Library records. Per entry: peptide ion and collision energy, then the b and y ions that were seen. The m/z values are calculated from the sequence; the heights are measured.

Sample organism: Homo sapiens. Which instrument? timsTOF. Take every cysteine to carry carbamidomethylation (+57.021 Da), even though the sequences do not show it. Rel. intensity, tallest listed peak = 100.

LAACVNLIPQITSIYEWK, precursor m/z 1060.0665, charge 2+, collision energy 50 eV
333.192 | 40 [y2]; 416.196 | 75 [b4]; 462.235 | 59 [y3]; 515.265 | 53 [b5];
625.298 | 47 [y4]; 629.308 | 78 [b6]; 738.382 | 53 [y5]; 742.392 | 100 [b7];
825.414 | 21 [y6]; 855.476 | 31 [b8]; 926.462 | 7 [y7]; 1039.546 | 45 [y8];
1080.587 | 60 [b10]; 1167.604 | 33 [y9]; 1264.657 | 76 [y10]; 1377.741 | 15 [y11];
1490.825 | 26 [y12]

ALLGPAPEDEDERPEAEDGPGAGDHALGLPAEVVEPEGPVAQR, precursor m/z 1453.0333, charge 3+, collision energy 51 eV
853.453 | 59 [y8]; 864.446 | 73 [b9]; 1081.564 | 57 [y10]; 1212.119 | 85 [y25++];
1355.615 | 100 [b27++]

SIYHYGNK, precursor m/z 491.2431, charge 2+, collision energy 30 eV
318.177 | 59 [y3]; 481.241 | 69 [y4]; 501.246 | 89 [b4]; 618.299 | 100 [y5];
664.309 | 41 [b5]; 721.330 | 43 [b6]; 781.363 | 45 [y6]; 835.373 | 23 [b7];
894.447 | 60 [y7]

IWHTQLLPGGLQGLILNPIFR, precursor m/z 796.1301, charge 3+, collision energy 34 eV
446.756 | 77 [b7++]; 521.824 | 65 [y9++]; 532.324 | 38 [y4]; 538.277 | 70 [b4];
608.846 | 68 [b11++]; 646.367 | 70 [y5]; 666.336 | 45 [b5]; 672.875 | 70 [b12++];
701.385 | 47 [b13++]; 747.943 | 53 [y14++]; 757.928 | 100 [b14++]; 759.451 | 81 [y6];
779.420 | 43 [b6]; 872.535 | 31 [y7]; 892.504 | 81 [b7]; 985.619 | 34 [y8];
1042.641 | 59 [y9]; 1103.600 | 35 [b10]; 1106.636 | 18 [b20++]; 1170.699 | 62 [y10];
1340.805 | 39 [y12]

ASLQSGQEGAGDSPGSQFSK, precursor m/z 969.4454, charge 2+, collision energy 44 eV
381.213 | 72 [y3]; 400.219 | 59 [b4]; 509.272 | 37 [y4]; 653.325 | 50 [y6];
672.331 | 31 [b7]; 750.378 | 100 [y7]; 801.374 | 72 [b8]; 837.410 | 48 [y8];
952.437 | 39 [y9]; 1009.458 | 33 [y10]; 1080.496 | 45 [y11]; 1101.481 | 40 [b12];
1137.517 | 8 [y12]; 1188.513 | 43 [b13]; 1285.566 | 49 [b14]; 1394.618 | 56 [y14];
1538.672 | 43 [y16]

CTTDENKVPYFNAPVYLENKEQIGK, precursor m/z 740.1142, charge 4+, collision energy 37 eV
262.086 | 50 [b2]; 445.277 | 68 [y4]; 473.254 | 84 [y8++]; 478.160 | 24 [b4];
523.235 | 49 [b9++]; 574.320 | 40 [y5]; 607.203 | 20 [b5]; 709.388 | 50 [y12++];
721.246 | 100 [b6]; 735.322 | 71 [b12++]; 816.457 | 63 [y7]; 849.341 | 73 [b7];
875.462 | 43 [y15++]; 945.500 | 51 [y8]; 948.409 | 7 [b8]; 956.994 | 77 [y16++];
1005.520 | 77 [y17++]; 1055.054 | 69 [y18++]; 1058.584 | 65 [y9]; 1221.647 | 60 [y10]

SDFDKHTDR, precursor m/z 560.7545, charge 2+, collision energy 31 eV
290.146 | 96 [y2]; 391.194 | 63 [y3]; 465.162 | 69 [b4]; 528.253 | 100 [y4];
656.347 | 91 [y5]; 1033.470 | 58 [y8]

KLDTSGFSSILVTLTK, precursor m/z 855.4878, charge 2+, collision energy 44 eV
357.213 | 56 [b3]; 361.245 | 100 [y3]; 462.292 | 11 [y4]; 545.293 | 29 [b5];
561.361 | 34 [y5]; 602.314 | 20 [b6]; 787.529 | 29 [y7]; 836.415 | 32 [b8];
874.561 | 42 [y8]; 923.447 | 50 [b9]; 961.593 | 12 [y9]; 1036.531 | 32 [b10];
1108.661 | 32 [y10]; 1165.683 | 16 [y11]; 1248.683 | 25 [b12]; 1252.715 | 5 [y12];
1353.762 | 14 [y13]

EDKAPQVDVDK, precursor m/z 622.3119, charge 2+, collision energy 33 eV
262.140 | 29 [y2]; 361.208 | 34 [y3]; 373.172 | 44 [b3]; 444.209 | 32 [b4];
476.235 | 28 [y4]; 575.304 | 34 [y5]; 669.320 | 46 [b6]; 703.362 | 25 [y6];
768.389 | 21 [b7]; 800.415 | 100 [y7]; 871.452 | 42 [y8]; 883.416 | 33 [b8];
999.547 | 29 [y9]

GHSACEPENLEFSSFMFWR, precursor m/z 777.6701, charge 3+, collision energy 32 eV
361.198 | 19 [y2]; 437.207 | 36 [y6++]; 480.723 | 43 [y7++]; 491.688 | 36 [b9++];
508.267 | 28 [y3]; 513.187 | 34 [b5]; 548.230 | 51 [b10++]; 554.258 | 52 [y8++];
612.751 | 53 [b11++]; 639.307 | 33 [y4]; 642.230 | 100 [b6]; 686.285 | 48 [b12++];
729.801 | 62 [b13++]; 732.342 | 49 [y11++]; 773.317 | 55 [b14++]; 786.376 | 24 [y5];
846.852 | 43 [b15++]; 868.325 | 51 [b8]; 873.408 | 38 [y6]; 960.440 | 15 [y7];
982.368 | 25 [b9]; 1095.452 | 4 [b10]; 1107.508 | 23 [y8]; 1224.495 | 14 [b11];
1236.551 | 7 [y9]; 1458.595 | 15 [b13]

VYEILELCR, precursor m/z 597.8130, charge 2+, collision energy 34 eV
263.139 | 60 [b2]; 335.150 | 32 [y2]; 392.182 | 67 [b3]; 448.234 | 47 [y3];
505.266 | 50 [b4]; 577.276 | 64 [y4]; 618.350 | 15 [b5]; 690.360 | 87 [y5];
747.392 | 16 [b6]; 803.444 | 100 [y6]; 932.487 | 55 [y7]; 1095.550 | 30 [y8]

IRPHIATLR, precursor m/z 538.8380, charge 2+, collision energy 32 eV
460.288 | 49 [y4]; 504.304 | 73 [b4]; 573.372 | 44 [y5]; 617.388 | 55 [b5];
688.425 | 53 [b6]; 710.431 | 53 [y6]; 789.473 | 32 [b7]; 807.484 | 100 [y7]

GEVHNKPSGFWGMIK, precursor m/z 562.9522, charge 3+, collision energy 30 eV
260.197 | 58 [y2]; 423.199 | 60 [b4]; 425.214 | 59 [b8++]; 448.259 | 51 [y4];
527.259 | 56 [b10++]; 537.242 | 78 [b5]; 575.807 | 80 [y10++]; 634.338 | 38 [y5];
648.810 | 91 [b12++]; 701.358 | 56 [y12++]; 714.330 | 55 [b13++]; 750.893 | 29 [y13++];
838.428 | 38 [y7]; 906.443 | 100 [b9]; 925.460 | 28 [y8]; 1022.513 | 41 [y9];
1053.511 | 35 [b10]; 1264.651 | 50 [y11]

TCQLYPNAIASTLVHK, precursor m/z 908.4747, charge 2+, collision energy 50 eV
262.086 | 100 [b2]; 284.172 | 52 [y2]; 390.144 | 59 [b3]; 496.324 | 14 [y4];
503.228 | 56 [b4]; 597.372 | 21 [y5]; 666.292 | 23 [b5]; 755.441 | 79 [y7];
763.344 | 32 [b6]; 868.525 | 55 [y8]; 939.562 | 35 [y9]; 1053.605 | 12 [y10];
1150.658 | 93 [y11]; 1313.721 | 33 [y12]; 1426.805 | 7 [y13]; 1554.864 | 18 [y14]